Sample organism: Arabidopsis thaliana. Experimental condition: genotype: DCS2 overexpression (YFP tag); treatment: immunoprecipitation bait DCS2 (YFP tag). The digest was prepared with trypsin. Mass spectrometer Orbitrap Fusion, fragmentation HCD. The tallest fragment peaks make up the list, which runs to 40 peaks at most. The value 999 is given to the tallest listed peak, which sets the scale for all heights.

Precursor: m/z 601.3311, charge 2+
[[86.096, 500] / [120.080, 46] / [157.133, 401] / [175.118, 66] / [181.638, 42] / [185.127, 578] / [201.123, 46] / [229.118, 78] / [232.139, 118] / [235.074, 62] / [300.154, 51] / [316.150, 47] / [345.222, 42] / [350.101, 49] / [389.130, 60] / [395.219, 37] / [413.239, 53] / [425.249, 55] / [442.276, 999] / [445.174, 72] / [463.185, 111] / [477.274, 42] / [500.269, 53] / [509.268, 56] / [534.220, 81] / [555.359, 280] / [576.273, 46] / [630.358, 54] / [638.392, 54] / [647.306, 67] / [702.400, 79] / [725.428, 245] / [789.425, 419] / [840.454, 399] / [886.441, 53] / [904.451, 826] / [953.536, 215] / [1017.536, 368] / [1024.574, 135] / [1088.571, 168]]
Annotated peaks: 175.12 -> y1 +R, 232.14 -> y2 +G, 345.22 -> y3 +I, 442.28 -> y4 +P, 555.36 -> y5 +I, 702.40 -> y6 +M(ox), 789.43 -> y7 +S, 395.22 -> y7++, 904.45 -> y8 +D, 1017.54 -> y9 +I, 509.27 -> y9++, 1088.57 -> y10 +A, 185.13 -> b2 +IA, 413.24 -> b4 +ID, 500.27 -> b5 +S, 647.31 -> b6 +M(ox), 425.25 -> y4-NH3, 638.39 -> y6-CH4SO, 725.43 -> y7-CH4SO, 840.45 -> y8-CH4SO, 886.44 -> y8-H2O, 953.54 -> y9-CH4SO, 477.27 -> y9-CH4SO++, 1024.57 -> y10-CH4SO, 157.13 -> a2, 201.12 -> int(ID-CO), 229.12 -> int(ID), 235.07 -> int(SM(ox)), 300.15 -> int(AID), 316.15 -> int(IDS), 350.10 -> int(DSM(ox)), 463.19 -> int(IDSM(ox)), 86.10 -> immonium L/I
Leading candidate: IAIDSM(ox)IPIGR [0.99]
Error: -5.0 ppm
Explained intensity: 94%
Bonds covered: 10 of 10
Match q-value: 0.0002
Observed mass: 1200.648 Da
Termini: one end was not made by the enzyme
Order not shown by the fragments: none